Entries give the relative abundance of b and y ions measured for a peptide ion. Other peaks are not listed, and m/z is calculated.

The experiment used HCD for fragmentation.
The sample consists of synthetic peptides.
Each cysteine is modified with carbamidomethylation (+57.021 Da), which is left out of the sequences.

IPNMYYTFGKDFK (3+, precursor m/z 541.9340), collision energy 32
147.113:24 y1,
211.144:8 b2,
294.181:100 y2,
297.666:2 y5^2+,
325.187:4 b3,
371.200:8 y6^2+,
409.208:12 y3,
421.724:6 y7^2+,
456.228:5 b4,
503.256:7 y8^2+,
537.303:7 y4,
584.787:12 y9^2+,
594.325:41 y5,
619.291:8 b5,
650.308:15 y10^2+,
665.810:5 b11^2+,
707.329:25 y11^2+,
741.393:37 y6,
755.855:42 y12^2+,
782.354:4 b6,
842.441:32 y7,
883.402:1 b7,
1005.504:31 y8,
1168.567:22 y9,
1299.608:9 y10,
1413.651:5 y11

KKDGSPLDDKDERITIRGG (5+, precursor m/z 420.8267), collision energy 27
129.102:12 b2^2+,
258.642:3 b5^2+,
307.169:4 b6^2+,
363.711:2 b7^2+,
382.219:13 y10^3+,
386.743:4 y7^2+,
400.535:1 b11^3+,
402.246:2 y4,
420.562:100 y11^3+,
421.224:49 b8^2+,
451.264:56 y8^2+,
458.904:13 y12^3+,
478.738:1 b9^2+,
496.599:21 y13^3+,
503.294:3 y5,
508.778:44 y9^2+,
516.278:5 b5,
528.950:58 y14^3+,
557.960:1 y15^3+,
572.825:7 y10^2+,
616.378:1 y6,
630.339:5 y11^2+,
687.852:14 y12^2+,
744.394:7 y13^2+

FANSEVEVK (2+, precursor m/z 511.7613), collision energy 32
147.113:22 y1,
219.113:64 b2,
246.181:24 y2,
333.156:9 b3,
375.224:19 y3,
402.709:2 y7^2+,
474.292:21 y4,
549.230:2 b5,
603.335:15 y5,
690.367:36 y6,
804.410:100 y7,
875.447:48 y8

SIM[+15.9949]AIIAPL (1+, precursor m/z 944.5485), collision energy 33
201.123:2 b2,
229.155:10 y2,
300.192:3 y3,
348.159:38 b3,
419.196:100 b4,
532.280:43 b5,
645.364:11 b6,
716.401:4 b7